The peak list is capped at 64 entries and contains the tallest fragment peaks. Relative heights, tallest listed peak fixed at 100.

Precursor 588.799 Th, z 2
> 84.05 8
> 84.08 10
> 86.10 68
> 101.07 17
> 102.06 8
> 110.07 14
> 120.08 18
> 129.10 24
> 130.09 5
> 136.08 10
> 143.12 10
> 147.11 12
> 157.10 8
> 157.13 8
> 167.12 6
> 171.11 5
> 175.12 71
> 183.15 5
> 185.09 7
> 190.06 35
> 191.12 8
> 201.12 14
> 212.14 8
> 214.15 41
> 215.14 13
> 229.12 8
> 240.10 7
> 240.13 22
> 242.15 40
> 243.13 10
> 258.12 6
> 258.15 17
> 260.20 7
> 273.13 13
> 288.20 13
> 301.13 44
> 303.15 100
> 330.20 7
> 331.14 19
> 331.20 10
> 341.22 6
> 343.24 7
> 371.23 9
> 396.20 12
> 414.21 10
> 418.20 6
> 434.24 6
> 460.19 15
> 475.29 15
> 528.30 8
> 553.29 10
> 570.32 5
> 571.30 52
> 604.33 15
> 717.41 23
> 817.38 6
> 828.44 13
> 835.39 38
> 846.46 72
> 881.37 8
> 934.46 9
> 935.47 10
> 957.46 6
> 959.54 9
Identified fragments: immonium E-H2O (84.05) | immonium K-NH3 (84.08) | immonium L/I (86.10) | immonium Q (101.07) | immonium E (102.06) | y1-H2O (129.10) | y1-NH3 (130.09) | y1 (147.11) | a1 (190.06) | y2 (260.20) | a2 (303.15) | b2 (331.14) | y3-NH3 (371.23) | b3 (460.19) | y4 (475.29) | y5 (604.33) | y6 (717.41) | y7-H2O (828.44) | y7 (846.46) | y8 (959.54)
Peptide call: (+57.02)-C(+57.02)IELESQLK
Assignment confidence: strong, 90%
Mods: carbamidomethylation on the N-terminus and carbamidomethylation on C1
Calculated monoisotopic mass: 1175.5856 Da
Cleavages seen: 7 of 8
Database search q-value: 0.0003
Neutral mass: 1175.583 Da
Residues the ladder does not order: S6-Q7

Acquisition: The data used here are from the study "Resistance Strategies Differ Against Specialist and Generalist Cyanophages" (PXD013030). Conditions of this sample: organism: Synechococcus; treatment: uninfected. The proteins had been digested by trypsin. Fragmentation was carried out by HCD, with Q Exactive as the instrument.